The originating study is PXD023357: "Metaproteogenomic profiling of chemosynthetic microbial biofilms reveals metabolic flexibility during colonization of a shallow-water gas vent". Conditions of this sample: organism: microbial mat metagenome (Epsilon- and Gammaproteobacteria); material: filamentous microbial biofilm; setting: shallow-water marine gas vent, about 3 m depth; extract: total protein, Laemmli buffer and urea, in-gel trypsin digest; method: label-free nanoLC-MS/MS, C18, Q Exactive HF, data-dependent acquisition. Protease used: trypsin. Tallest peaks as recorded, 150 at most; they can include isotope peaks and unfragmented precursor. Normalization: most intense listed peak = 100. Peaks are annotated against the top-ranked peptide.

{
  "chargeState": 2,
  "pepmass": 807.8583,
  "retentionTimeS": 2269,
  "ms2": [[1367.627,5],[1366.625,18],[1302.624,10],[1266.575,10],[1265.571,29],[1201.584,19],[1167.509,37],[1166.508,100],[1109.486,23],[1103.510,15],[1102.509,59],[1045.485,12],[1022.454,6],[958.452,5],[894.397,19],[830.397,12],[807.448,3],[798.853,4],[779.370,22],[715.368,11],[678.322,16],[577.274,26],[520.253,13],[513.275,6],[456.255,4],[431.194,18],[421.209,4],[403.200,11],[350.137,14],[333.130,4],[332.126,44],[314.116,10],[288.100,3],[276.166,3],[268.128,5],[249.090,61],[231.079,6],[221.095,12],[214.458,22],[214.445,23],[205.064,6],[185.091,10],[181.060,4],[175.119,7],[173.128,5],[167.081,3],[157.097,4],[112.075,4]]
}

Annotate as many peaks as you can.
175.12: y_1
276.17: y_2
520.25: y_4
577.27: y_5
678.32: y_6
779.37: y_7
894.40: y_8
1022.45: y_9
1109.49: y_10
1166.51: y_11
1265.57: y_12
1366.63: y_13
249.09: b_2
350.14: b_3
456.26: y_4-CH4SO
513.28: y_5-CH4SO
715.37: y_7-CH4SO
830.40: y_8-CH4SO
958.45: y_9-CH4SO
1045.49: y_10-CH4SO
1102.51: y_11-CH4SO
1201.58: y_12-CH4SO
1302.62: y_13-CH4SO
185.09: b_2-CH4SO
231.08: b_2-H2O
332.13: b_3-H2O
431.19: b_4-H2O
221.10: a_2
798.85: p-H2O 2+
157.10: int(VG)
333.13: b_3-H2O 13C
1103.51: y_11-CH4SO 13C
1167.51: y_11 13C
1266.58: y_12 13C
1367.63: y_13 13C

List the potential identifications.
M(+15.99)TTVGSQDTTGPM(+15.99)TR, 99%

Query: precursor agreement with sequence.
Calculated m/z 807.8585 implies an error of -0.3 ppm.

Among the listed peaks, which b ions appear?
b2 and b3.